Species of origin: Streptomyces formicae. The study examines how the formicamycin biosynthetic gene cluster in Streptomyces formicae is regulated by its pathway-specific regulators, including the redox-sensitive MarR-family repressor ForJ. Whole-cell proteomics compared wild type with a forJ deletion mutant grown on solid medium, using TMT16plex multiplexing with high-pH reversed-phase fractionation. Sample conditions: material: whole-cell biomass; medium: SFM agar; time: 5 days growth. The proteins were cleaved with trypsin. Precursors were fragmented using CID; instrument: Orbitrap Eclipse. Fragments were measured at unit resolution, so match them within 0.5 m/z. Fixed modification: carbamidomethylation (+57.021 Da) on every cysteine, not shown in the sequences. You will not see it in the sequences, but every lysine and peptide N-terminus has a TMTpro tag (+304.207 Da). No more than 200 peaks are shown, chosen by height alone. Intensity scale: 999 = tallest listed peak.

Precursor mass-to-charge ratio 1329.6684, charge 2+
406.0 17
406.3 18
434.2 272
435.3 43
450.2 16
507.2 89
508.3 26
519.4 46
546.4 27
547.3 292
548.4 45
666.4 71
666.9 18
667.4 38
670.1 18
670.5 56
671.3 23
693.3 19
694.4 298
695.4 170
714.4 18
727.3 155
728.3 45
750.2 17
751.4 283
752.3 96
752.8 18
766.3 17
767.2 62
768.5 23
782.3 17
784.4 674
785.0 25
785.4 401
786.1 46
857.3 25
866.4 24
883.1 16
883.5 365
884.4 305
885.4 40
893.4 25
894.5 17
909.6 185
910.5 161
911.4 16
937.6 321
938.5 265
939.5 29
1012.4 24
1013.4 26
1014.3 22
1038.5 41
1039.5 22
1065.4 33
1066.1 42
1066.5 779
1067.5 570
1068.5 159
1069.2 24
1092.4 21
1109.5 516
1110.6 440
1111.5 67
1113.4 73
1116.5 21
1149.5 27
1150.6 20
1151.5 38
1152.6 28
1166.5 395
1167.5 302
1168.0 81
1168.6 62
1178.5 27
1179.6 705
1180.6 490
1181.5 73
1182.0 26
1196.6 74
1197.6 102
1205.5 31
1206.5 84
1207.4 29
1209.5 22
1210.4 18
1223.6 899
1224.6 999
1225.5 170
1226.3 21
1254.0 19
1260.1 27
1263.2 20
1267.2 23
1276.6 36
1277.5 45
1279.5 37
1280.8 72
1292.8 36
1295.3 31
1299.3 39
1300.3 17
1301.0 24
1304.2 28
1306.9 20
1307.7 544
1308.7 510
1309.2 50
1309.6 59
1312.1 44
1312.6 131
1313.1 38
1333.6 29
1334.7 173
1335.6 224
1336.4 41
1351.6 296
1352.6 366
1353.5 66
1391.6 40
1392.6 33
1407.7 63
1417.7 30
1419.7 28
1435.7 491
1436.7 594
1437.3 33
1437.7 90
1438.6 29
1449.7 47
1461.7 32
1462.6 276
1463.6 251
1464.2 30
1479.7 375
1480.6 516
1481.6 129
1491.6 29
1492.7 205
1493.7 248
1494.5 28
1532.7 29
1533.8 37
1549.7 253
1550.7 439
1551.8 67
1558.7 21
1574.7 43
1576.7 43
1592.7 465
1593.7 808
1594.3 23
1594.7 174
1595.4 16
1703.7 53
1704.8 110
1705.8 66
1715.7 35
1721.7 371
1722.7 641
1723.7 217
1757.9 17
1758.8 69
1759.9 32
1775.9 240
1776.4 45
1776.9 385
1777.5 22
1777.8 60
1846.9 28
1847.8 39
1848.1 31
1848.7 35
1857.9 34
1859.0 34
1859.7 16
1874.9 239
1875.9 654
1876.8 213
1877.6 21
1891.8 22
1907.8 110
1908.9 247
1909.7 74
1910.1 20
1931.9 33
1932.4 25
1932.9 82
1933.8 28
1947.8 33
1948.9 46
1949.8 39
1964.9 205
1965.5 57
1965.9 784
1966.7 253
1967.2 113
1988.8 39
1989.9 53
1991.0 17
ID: ELFGWELQQGGPEVGGYGQFR
Est. probability: 99%
Mods: only the fixed ones
Elemental formula: C116[13C]7H177N29[15N]2O35
Calculated mass: 2657.3199 Da
Precursor mass error: +0.9 ppm
Matched intensity: 52%
Protein match: Putative hydroxylase (KY5_7069, A0A291QKN3)
Residues: 30-50
Taxon: Streptomyces formicae
Observed mass: 2657.322 Da
Residues the ladder does not order: G16-Y17, Q19-R21
Assignments: 1223.6 = y12 | 1066.5 = b6 | 1179.6 = b7 | 784.4 = y7 | 1067.5 = b6 iso1 | 1307.7 = b8 | 1109.5 = y10 | 1308.7 = b8 iso1 | 1435.7 = b9 | 1180.6 = b7 iso1 | 1592.7 = y15 | 1110.6 = y10 iso1 | 1166.5 = y11 | 1479.7 = y14 | 1721.7 = y16 | 883.5 = y8 | 937.6 = b5 | 1167.5 = y11 iso1 | 694.4 = b3 | 1351.6 = y13 | 547.3 = b2 | 751.4 = b4 | 1462.6 = y14-NH3 | 434.2 = b1 | 1549.7 = b11 | 1463.6 = y14-NH3 iso1 | 1775.9 = b13 | 1874.9 = b14 | 1964.9 = y18 | 1492.7 = b10 | 909.6 = a5 | 1334.7 = y13-NH3 | 695.4 = b3 iso1 | 727.3 = y6 | 1704.8 = y16-NH3 | 1907.8 = y17 | 752.3 = b4 iso1 | 507.2 = y4 | 1206.5 = y12-NH3 | 666.4 = a3 | 1758.8 = b13-NH3 | 1705.8 = y16-NH3 iso1 | 1407.7 = a9 | 519.4 = a2 | 728.3 = y6 iso1 | 548.4 = b2 iso1 | 435.3 = b1 iso1 | 1574.7 = y15-H2O | 1038.5 = a6 | 1857.9 = b14-NH3 | 1859.0 = b14-NH3 iso1 | 1931.9 = b15 | 1759.9 = b13-NH3 iso1 | 1461.7 = y14-H2O | 1205.5 = y12-H2O | 1417.7 = b9-H2O | 1207.4 = y12-NH3 iso1 | 1333.6 = y13-H2O | 1846.9 = a14 | 1149.5 = y11-NH3 | 508.3 = y4 iso1 | 1012.4 = y9 | 866.4 = y8-NH3 | 1150.6 = y11-NH3 iso1 | 1757.9 = b13-H2O | 450.2 = y3